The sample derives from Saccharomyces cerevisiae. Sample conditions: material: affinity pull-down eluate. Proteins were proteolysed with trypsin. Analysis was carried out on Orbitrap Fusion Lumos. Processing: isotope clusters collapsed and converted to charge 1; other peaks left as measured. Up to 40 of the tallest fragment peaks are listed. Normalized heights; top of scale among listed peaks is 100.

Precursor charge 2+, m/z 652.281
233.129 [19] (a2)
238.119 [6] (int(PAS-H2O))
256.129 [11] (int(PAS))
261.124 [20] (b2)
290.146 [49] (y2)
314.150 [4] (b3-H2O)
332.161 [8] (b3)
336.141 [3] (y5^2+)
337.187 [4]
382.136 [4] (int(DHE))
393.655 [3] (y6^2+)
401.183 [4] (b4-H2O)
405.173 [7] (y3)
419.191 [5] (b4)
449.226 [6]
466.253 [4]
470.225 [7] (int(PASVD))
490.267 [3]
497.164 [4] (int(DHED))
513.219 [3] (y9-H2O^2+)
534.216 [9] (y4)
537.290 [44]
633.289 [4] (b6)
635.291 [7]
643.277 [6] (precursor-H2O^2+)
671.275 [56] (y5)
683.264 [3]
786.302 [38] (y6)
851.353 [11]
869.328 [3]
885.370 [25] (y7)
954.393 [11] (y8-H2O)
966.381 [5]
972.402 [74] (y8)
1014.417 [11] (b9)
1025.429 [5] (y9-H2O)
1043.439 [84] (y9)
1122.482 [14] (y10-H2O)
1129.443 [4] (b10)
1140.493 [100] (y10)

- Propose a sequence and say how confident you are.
  YPASVDHEDDR
Estimated probability: 0.99

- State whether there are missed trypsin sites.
  No site was missed.